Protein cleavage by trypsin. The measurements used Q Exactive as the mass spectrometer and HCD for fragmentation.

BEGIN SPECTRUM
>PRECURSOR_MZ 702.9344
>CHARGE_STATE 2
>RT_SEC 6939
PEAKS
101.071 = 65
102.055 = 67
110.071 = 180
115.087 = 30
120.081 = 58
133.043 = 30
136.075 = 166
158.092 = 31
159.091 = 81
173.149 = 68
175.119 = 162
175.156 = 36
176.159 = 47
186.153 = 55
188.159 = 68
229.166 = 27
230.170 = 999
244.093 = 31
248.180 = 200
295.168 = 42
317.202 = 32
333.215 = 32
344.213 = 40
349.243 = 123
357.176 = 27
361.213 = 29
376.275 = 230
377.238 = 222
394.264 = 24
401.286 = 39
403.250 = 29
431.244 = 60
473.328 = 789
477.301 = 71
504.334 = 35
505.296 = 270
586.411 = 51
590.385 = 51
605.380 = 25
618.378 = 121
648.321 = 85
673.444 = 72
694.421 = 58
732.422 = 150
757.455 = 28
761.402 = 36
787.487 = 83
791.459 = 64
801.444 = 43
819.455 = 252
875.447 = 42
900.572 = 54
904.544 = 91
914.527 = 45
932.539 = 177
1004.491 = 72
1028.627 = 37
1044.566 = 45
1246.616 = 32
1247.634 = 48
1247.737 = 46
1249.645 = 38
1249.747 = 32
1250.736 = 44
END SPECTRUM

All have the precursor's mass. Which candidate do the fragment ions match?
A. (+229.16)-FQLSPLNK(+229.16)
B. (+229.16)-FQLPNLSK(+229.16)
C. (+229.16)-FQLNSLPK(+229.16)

Answer: C

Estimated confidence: very strong
Assignments:
m/z 101.071: imm(Q)
m/z 120.081: imm(F)
m/z 230.170: tag ion
m/z 349.243: a1
m/z 376.275: y1
m/z 377.238: b1
m/z 473.328: y2
m/z 477.301: a2
m/z 505.296: b2
m/z 586.411: y3
m/z 590.385: a3
m/z 618.378: b3
m/z 673.444: y4
m/z 694.421: precursor-NH3(2+)
m/z 732.422: b4
m/z 787.487: y5
m/z 791.459: a5
m/z 801.444: b5-H2O
m/z 819.455: b5
m/z 900.572: y6
m/z 904.544: a6
m/z 914.527: b6-H2O
m/z 932.539: b6
m/z 1028.627: y7
Another precursor seems to contribute: (+229.16)-MSAEINEIIR/2 at m/z 702.89, with y1 175.119, y3 401.286, b4 648.321, y6 757.455, b5 761.402, b6 875.447, b7 1004.491, y9 1044.566